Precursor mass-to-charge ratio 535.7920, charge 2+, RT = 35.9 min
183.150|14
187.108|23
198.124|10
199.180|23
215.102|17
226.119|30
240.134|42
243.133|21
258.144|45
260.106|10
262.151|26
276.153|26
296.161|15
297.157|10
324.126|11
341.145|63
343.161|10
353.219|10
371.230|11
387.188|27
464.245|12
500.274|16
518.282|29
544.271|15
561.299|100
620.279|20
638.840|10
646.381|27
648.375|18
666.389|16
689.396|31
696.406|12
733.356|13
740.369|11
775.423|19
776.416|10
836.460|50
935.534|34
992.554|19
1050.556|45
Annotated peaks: 276.153 [y2], 518.282 [y4], 646.381 [y5], 775.423 [y6], 296.161 [b3], 666.389 [b6], 258.144 [y2-H2O], 387.188 [y3-H2O], 500.274 [y4-H2O], 648.375 [b6-H2O], 353.219 [internal LEK-H2O], 371.230 [internal LEK]
Top hit: (-17.03)-QALEKLEEK (99%)
Precursor error: +3.6 ppm | Intensity explained: 27% | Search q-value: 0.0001 | Protein match: Condensin complex subunit 1 (NCAPD2, Q15021) | Species: Homo sapiens | Measured neutral mass: 1069.569 Da
Another precursor seems to contribute: VDDPQDVFKPTTSR [z=3] - 215.102 [b2], 262.151 [y2], 464.245 [y4], 561.299 [y5], 689.396 [y6], 836.460 [y7], 935.534 [y8], 1050.556 [y9]

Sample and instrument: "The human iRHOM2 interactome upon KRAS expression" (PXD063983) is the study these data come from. Origin (species): Homo sapiens. Anti-HA immunoprecipitation from DDM RIPA lysates; on-bead urea denaturation, TCEP/chloroacetamide, LysC/trypsin digest, HLB desalting; nanoLC C18 50 cm, 60 min gradient, Q Exactive DDA top10 HCD. Protein cleavage by trypsin. MS2 spectra: HCD, acquired on Q Exactive.